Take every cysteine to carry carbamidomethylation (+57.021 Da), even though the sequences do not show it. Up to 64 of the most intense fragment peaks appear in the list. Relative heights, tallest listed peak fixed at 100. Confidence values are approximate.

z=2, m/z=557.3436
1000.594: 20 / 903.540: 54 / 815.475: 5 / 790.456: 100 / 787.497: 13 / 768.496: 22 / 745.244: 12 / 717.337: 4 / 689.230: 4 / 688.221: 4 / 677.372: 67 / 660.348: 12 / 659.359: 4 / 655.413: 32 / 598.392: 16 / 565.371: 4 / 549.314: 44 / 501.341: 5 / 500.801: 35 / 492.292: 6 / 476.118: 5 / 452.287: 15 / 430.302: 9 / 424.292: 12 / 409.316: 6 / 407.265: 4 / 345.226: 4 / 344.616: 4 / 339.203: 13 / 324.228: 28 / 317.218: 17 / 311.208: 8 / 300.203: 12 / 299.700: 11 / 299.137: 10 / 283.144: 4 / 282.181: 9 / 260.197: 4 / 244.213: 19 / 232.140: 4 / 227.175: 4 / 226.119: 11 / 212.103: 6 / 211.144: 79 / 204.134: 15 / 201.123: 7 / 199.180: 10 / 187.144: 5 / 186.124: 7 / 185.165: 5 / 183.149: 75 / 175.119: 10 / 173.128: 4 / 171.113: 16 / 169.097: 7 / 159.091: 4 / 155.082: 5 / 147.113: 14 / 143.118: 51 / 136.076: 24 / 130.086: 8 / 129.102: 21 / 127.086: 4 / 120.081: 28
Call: LPIIQGFIGR
Probability correct: 0.99
Error: +1.8 ppm | Explained intensity: 62% | Bond coverage: 9 of 9 | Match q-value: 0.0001 | Taxon: Entamoeba histolytica | Order not shown by the fragments: none
Ions assigned: 175.119 [y(1) +R] | 232.140 [y(2) +G] | 345.226 [y(3) +I] | 492.292 [y(4) +F] | 549.314 [y(5) +G] | 677.372 [y(6) +Q] | 790.456 [y(7) +I] | 903.540 [y(8) +I] | 1000.594 [y(9) +P] | 500.801 [y(9)^2] | 211.144 [b(2) +LP] | 324.228 [b(3) +I] | 565.371 [b(5) +IQ] | 660.348 [y(6)-17] | 183.149 [a(2)] | 143.118 [int. IG-28] | 171.113 [int. IG] | 199.180 [int. II-28] | 227.175 [int. II] | 452.287 [int. PIIQ] | 120.081 [imm(F)]

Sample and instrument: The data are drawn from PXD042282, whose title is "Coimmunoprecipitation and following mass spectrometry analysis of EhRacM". Source organism: Entamoeba histolytica HM-1:IMSS. Proteins were digested with trypsin. The peptides were measured on Orbitrap Fusion Lumos.